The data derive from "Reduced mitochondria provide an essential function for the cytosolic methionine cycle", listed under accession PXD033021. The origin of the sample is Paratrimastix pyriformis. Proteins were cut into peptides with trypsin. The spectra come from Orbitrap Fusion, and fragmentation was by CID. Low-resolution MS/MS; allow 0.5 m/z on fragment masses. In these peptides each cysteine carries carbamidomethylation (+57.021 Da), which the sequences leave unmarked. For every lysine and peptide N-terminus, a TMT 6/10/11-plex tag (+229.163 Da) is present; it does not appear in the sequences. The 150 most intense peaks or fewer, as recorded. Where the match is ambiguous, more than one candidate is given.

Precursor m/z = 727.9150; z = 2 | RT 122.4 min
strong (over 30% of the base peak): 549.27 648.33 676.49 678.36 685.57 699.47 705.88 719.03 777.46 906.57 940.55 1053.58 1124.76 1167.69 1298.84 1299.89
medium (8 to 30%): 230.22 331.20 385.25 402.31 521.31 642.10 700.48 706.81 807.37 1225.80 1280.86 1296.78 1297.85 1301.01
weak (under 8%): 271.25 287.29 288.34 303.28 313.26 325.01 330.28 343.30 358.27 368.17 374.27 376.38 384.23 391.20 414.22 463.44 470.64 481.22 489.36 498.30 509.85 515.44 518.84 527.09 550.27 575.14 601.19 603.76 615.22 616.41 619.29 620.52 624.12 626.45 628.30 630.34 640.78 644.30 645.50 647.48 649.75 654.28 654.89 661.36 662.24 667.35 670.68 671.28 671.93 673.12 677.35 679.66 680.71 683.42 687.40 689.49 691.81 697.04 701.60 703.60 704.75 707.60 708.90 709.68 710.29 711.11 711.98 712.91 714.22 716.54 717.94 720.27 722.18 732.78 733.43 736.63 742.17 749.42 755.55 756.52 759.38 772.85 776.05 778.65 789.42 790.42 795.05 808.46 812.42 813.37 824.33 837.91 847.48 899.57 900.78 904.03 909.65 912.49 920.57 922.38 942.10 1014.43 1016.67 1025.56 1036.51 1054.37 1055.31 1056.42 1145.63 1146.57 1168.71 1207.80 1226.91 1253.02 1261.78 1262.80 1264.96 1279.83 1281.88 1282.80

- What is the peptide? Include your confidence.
  1. TAFVEYLNLR	0.99

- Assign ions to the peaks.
  271.25 y_2-NH3; 303.28 a_1; 331.20 b_1; 374.27 a_2; 385.25 y_3-NH3 or b_2-NH3; 402.31 y_3 or b_2; 498.30 y_4-NH3; 515.44 y_4; 521.31 a_3; 549.27 b_3; 550.27 b_3 iso1; 630.34 b_4-H2O; 648.33 b_4; 661.36 y_5-NH3; 678.36 y_5; 719.03 parent-H2O(2+); 777.46 b_5; 778.65 b_5 iso1; 789.42 y_6-H2O; 790.42 y_6-NH3; 807.37 y_6; 808.46 y_6 iso1; 906.57 y_7; 940.55 b_6; 1053.58 y_8; 1124.76 y_9; 1167.69 b_8; 1168.71 b_8 iso1; 1262.80 b_9-H2O; 1280.86 b_9; 1281.88 b_9 iso1